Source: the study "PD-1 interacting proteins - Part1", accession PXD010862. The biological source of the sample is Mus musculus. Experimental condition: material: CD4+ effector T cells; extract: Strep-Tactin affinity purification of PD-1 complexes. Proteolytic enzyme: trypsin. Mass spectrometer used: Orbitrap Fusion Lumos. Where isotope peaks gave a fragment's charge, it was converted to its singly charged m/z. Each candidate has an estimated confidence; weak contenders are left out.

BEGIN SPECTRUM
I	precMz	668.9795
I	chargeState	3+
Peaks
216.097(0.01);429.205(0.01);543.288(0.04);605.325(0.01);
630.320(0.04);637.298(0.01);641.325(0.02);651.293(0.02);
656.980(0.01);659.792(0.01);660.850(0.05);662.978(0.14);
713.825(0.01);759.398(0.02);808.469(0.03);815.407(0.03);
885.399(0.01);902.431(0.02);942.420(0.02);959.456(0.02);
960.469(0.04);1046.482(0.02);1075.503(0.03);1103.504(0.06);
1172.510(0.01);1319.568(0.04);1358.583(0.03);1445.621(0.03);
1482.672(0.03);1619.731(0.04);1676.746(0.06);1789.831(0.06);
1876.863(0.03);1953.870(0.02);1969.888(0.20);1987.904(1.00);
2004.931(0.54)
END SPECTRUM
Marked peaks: 543.288 = y5, 630.320 = y6 +S, 815.407 = y8 +GQ, 1482.672 = y15, 1619.731 = y16 +H, 1676.746 = y17 +G, 1789.831 = y18 +L, 1876.863 = y19 +S, 216.097 = b2 +QS, 902.431 = b8, 959.456 = b9 +G, 1046.482 = b10 +S, 1103.504 = b11 +G, 429.205 = y4-NH3, 885.399 = b8-NH3, 942.420 = b9-NH3, 1172.510 = b12-H2O, 1358.583 = b14-NH3, 1445.621 = b15-NH3, 1075.503 = a11, 662.978 = p-H2O+++, 2004.931 = p
Sequence: QSLGHGQH[+57.0215]GSGSGQSPSPSR (weak, 45%); QSLGH[+57.0215]GQHGSGSGQSPSPSR (very weak, 20%)
Neutral mass: 2003.917 Da